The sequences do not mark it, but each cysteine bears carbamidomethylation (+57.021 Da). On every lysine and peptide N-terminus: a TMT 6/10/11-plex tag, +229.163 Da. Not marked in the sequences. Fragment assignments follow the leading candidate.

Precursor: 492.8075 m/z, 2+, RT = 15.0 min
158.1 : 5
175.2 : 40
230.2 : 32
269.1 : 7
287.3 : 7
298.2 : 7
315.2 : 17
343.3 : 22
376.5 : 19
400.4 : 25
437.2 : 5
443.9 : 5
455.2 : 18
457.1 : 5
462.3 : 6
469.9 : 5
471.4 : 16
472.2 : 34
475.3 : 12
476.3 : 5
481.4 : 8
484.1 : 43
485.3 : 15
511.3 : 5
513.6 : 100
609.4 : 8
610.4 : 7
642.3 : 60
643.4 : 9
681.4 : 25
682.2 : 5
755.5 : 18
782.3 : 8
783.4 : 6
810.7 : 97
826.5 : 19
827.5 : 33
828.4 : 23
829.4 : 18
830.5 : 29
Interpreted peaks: y1 +R = 175.2; y4 +PAE = 472.2; y6 +GI = 642.3; b1 +I = 343.3; b2 +G = 400.4; b3 +I = 513.6; b5 +PA = 681.4; b6 +E = 810.7; y1-NH3 = 158.1; y2-NH3 = 287.3; y4-NH3 = 455.2; a1 = 315.2; a3 = 485.3; p-H2O²⁺ = 484.1; y6 isotope = 643.4; b5 isotope = 682.2
Putative IDs:
1) IGIPAER | near certain, 98%
Chemical formula: C41[13C]4H78N11[15N]O12
Theoretical neutral mass: 983.5967 Da
Precursor error: +3.8 ppm
Intensity explained: 63%
Bond coverage: 5 of 6
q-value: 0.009
Protein match: Tyrosine-protein kinase transmembrane receptor ROR2 (ROR2, Q01974)
Protein positions: 303-309
Species: Homo sapiens
Observed mass: 983.600 Da

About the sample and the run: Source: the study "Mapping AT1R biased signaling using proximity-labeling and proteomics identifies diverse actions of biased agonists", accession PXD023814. Origin (species): Homo sapiens. The sample: material: cells (streptavidin-enriched proximity-labeled proteins); genotype: doxycycline-inducible AT1R-APEX overexpression; extract: biotin-streptavidin enrichment; method: TMT multiplexed labeling, Orbitrap. Proteins were digested with trypsin. The data were collected using CID fragmentation. Low-resolution MS/MS; allow 0.5 m/z on fragment masses.